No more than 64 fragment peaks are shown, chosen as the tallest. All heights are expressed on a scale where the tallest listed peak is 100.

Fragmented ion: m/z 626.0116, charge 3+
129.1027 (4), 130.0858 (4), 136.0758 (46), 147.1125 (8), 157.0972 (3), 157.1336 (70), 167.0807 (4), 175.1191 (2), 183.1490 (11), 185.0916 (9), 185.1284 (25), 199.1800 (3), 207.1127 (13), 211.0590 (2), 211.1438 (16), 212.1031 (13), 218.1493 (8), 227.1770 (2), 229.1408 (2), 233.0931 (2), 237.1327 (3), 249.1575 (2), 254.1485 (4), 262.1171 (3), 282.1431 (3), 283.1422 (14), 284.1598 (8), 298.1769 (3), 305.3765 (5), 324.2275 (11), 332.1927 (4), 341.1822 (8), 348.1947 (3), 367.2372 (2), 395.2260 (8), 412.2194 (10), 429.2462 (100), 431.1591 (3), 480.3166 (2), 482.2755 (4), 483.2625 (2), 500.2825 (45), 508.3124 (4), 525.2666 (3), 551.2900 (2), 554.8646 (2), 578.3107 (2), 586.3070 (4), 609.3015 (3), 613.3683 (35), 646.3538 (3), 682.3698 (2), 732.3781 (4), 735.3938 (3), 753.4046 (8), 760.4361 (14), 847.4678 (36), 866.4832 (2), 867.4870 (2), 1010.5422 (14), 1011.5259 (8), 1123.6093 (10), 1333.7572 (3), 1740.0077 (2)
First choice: AISSPSPLLYSFLAPNAK 99%
Formula: C88H138N20O25 | Calculated monoisotopic mass: 1875.0142 Da | Explained intensity: 86% | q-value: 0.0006 | Observed mass: 1875.013 Da
Labelled peaks: 129.10 = y1-H2O; 130.09 = y1-NH3; 136.08 = immonium Y; 147.11 = y1; 157.10 = int SP-CO; 157.13 = a2; 167.08 = int SP-H2O; 183.15 = int PL-CO; 185.09 = int SP; 185.13 = b2; 199.18 = int LL-CO; 211.14 = int PL; 212.10 = int PN; 218.15 = y2; 227.18 = int LL; 254.15 = b3-H2O; 282.14 = int PSP; 283.14 = int APN; 298.18 = int SPL; 324.23 = int PLL; 332.19 = y3; 341.18 = b4-H2O; 348.19 = int SFL; 395.23 = int PSPL; 412.22 = y4-NH3; 429.25 = y4; 483.26 = y5-NH3; 500.28 = y5; 508.31 = int PSPLL; 525.27 = b6-H2O; 613.37 = y6; 735.39 = b8-H2O; 753.40 = b8; 760.44 = y7; 847.47 = y8; 1010.54 = y9; 1123.61 = y10; 1333.76 = y12

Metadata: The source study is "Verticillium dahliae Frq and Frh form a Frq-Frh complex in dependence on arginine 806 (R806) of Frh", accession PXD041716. Material from Verticillium dahliae JR2 was analysed. Sample conditions: strain: JR2; material: mycelium; medium: simulated xylem medium; time: 2 days; extract: GFP pull-down eluate. Protein cleavage by trypsin. The mass spectrometer used for acquisition was Q Exactive HF. Note that fragments of known charge are reported as if singly charged.